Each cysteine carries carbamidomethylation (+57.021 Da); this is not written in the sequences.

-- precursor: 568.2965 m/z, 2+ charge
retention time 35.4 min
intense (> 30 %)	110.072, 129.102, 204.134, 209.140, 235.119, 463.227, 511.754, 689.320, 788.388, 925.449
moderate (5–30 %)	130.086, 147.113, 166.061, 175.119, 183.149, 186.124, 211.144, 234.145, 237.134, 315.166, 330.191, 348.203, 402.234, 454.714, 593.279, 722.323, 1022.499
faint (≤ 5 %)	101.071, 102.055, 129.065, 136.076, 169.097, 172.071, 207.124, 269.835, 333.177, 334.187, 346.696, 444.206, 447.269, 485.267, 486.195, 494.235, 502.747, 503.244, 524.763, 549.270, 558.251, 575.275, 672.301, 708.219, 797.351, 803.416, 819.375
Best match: LPHVNNQEGK (99%)
Chemical formula: C48H78N16O16; Calculated monoisotopic mass: 1134.5782 Da; Precursor mass error: +0.2 ppm; Share of listed intensity explained: 87%; Backbone bonds with an ion: 8 of 9; Measured neutral mass: 1134.578 Da; Stretches of unproven order: N6-Q7
Identified fragments: 101.071: Imm-Q, 102.055: Imm-E, 110.072: Imm-H, 129.102: y1-18, 130.086: y1-17, 147.113: y1, 183.149: a2, 186.124: y2-18, 204.134: y2, 207.124: PH-28 internal, 209.140: HV-28 internal, 211.144: b2, 235.119: PH internal, 237.134: HV internal, 315.166: y3-18, 330.191: b3-18, 333.177: y3, 334.187: PHV internal, 348.203: b3, 444.206: y4-17, 447.269: b4, 454.714: y8-17^2, 463.227: y8^2, 486.195: NNQE internal, 502.747: y9-18^2, 503.244: y9-17^2, 511.754: y9^2, 558.251: y5-17, 575.275: y5, 689.320: y6, 788.388: y7, 803.416: b7, 925.449: y8, 1022.499: y9

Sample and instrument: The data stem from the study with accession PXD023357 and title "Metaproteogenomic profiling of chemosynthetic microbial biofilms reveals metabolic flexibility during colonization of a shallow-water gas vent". Sample details: organism: microbial mat metagenome (Epsilon- and Gammaproteobacteria); material: filamentous microbial biofilm; setting: shallow-water marine gas vent, about 3 m depth; extract: total protein, Laemmli buffer and urea, in-gel trypsin digest; method: label-free nanoLC-MS/MS, C18, Q Exactive HF, data-dependent acquisition. Digestion of the proteins employed trypsin.